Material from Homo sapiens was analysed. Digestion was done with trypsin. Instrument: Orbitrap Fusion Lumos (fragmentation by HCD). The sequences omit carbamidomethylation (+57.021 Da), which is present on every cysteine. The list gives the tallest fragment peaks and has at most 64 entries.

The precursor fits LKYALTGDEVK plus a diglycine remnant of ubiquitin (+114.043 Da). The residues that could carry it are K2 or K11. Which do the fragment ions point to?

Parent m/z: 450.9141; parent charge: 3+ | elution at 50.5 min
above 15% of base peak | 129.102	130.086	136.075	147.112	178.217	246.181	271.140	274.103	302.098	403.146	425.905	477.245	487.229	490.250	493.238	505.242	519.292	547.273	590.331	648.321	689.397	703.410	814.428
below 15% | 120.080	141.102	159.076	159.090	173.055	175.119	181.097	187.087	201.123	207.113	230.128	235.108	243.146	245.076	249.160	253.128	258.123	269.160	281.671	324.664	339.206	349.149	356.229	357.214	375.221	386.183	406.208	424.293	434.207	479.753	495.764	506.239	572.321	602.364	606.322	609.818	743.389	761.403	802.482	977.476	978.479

Checked against y5 at 547.273, b4 at 590.331 and y6 at 648.321: K2 fits, no fit for K11. Answer: K2 (LK[GG]YALTGDEVK).

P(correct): 99%
Matched peaks: y1 = 147.112; y2 = 246.181; y3 = 375.221; y4 = 490.250; y5 = 547.273; y6 = 648.321; y6++ = 324.664; y7 = 761.403; b2 = 356.229; b3 = 519.292; b4 = 590.331; b5 = 703.410; y1-H2O = 129.102; y1-NH3 = 130.086; y3-H2O = 357.214; y7-H2O = 743.389; y8-H2O = 814.428; y9-NH3 = 978.479; b2-NH3 = 339.206; b4-H2O = 572.321; b8-H2O++ = 479.753; int(TG) = 159.076; int(GD) = 173.055; int(YA-CO) = 207.113; int(YA) = 235.108; int(DE) = 245.076; int(TGD) = 274.103; int(GDE) = 302.098; int(TGDE) = 403.146; int(K[GG]Y) = 406.208; int(K[GG]YA) = 477.245; Y immonium = 136.075